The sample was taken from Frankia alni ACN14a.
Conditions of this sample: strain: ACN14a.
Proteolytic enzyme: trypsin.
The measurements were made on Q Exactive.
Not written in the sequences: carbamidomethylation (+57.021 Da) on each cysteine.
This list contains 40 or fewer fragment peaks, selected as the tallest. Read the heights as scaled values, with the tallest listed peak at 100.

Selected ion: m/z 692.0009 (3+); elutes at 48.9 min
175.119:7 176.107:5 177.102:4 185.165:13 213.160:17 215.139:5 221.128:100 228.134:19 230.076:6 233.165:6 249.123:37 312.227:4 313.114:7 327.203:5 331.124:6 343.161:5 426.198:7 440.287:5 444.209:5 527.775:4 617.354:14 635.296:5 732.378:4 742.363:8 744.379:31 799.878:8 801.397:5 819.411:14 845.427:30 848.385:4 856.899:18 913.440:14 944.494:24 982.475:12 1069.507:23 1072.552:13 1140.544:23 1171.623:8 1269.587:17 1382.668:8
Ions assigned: internal TL (215.139), a2 (221.128), internal IN (228.134), internal ND (230.076), b2 (249.123), internal NDT-H2O (313.114), internal NDT (331.124), internal IND (343.161), internal INDT (444.209), y5 (617.354), y11^2 (635.296), y6 (732.378), y13^2 (742.363), y14^2 (799.878), y7-H2O (801.397), y7 (819.411), y15-NH3^2 (848.385), y15^2 (856.899), y16^2 (913.440), y8 (982.475), y9 (1069.507), y10 (1140.544), y11 (1269.587), y12 (1382.668)
Peptide matches: {"TFINDTLEASYSDGRWAK": "99%"}
Modified residues: none
Calculated mass: 2072.9803 Da
Error: +0.3 ppm
Bond coverage: 12 of 17
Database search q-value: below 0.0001
Precursor neutral mass: 2072.981 Da
Residues whose order the peaks leave open: T1-F2, G14-K18
Apparently also in the isolation window: LVVQVTPAGWSAR (2+, m/z 692.39): y1 (175.119), b2 (213.160), b3 (312.227), b4 (440.287), y7 (744.379), y8 (845.427), y9 (944.494), y10 (1072.552), y11 (1171.623)